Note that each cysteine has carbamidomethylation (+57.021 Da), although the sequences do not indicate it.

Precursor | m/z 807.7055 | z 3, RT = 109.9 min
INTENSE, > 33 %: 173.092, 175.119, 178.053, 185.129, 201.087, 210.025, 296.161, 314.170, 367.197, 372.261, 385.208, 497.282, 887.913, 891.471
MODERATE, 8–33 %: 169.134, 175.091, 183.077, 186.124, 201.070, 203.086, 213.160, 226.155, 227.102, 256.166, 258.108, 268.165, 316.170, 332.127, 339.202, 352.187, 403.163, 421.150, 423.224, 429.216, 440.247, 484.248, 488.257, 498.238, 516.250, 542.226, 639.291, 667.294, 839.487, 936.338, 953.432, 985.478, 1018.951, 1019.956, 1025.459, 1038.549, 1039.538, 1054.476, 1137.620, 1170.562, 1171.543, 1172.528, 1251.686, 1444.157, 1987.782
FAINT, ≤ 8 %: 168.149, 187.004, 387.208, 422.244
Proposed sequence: EALAMMPEGFETCDVSRPPQR (0.90)
Elemental formula: C101H161N29O34S3
Intensity explained: 54%
From protein: Uncharacterized protein (LtaPh_2824300, A0A640KLN4)
Organism: Leishmania tarentolae
Neutral mass: 2420.095 Da
Peak annotations:
201.087  b2
367.197  b4-H2O
497.282  y4
887.913  y15(2+)
296.161  b3-H2O
314.170  b3
385.208  b4
173.092  a2
185.129  int. AL
175.119  y1
839.487  y7
183.077  b2-H2O
516.250  b5
227.102  int. PE
316.170  int. LAM
953.432  y16(2+)
175.091  int. AM-CO
1054.476  y18(2+)
1018.951  y17(2+)
256.166  int. ALA
498.238  b5-H2O
488.257  a5
203.086  int. AM
387.208  int. ALAM

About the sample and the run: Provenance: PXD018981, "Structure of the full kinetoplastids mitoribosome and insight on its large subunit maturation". The study's record names Leishmania tarentolae and Trypanosoma cruzi cruzi. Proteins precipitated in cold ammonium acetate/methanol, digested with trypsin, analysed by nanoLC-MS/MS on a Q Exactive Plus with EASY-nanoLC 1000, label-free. The digest was prepared with trypsin. The fragments were produced by HCD.